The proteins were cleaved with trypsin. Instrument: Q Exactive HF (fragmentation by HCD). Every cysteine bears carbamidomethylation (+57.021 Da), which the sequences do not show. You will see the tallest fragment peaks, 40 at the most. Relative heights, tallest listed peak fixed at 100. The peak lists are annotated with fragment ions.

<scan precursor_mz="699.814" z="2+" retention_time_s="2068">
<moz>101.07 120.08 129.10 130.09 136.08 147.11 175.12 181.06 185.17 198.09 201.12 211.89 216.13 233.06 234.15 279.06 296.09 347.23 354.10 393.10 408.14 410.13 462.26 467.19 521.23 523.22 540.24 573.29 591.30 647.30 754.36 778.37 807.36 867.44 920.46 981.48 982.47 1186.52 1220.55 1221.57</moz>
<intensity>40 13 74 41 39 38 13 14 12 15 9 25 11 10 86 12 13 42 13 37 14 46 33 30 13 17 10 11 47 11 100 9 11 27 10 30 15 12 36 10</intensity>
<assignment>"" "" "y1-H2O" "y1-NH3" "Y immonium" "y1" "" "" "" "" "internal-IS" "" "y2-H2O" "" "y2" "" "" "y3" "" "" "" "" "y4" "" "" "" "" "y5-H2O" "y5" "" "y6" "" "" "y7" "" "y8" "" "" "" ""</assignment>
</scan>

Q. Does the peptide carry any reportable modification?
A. Yes, the peptide bears acetylation on the N-terminus and oxidation on M1.

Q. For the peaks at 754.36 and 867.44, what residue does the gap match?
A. It works out to 113.08, which fits leucine or isoleucine (L/I) (residue mass 113.08).

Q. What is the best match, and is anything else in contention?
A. (+42.01)-M(+15.99)NNNIYEDISK
ID confidence: almost certain, 99%

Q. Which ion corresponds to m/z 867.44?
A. m/z 867.44 corresponds to y7, i.e. the last 7 residues (IYEDISK), charge 1+.

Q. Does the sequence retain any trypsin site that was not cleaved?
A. None present.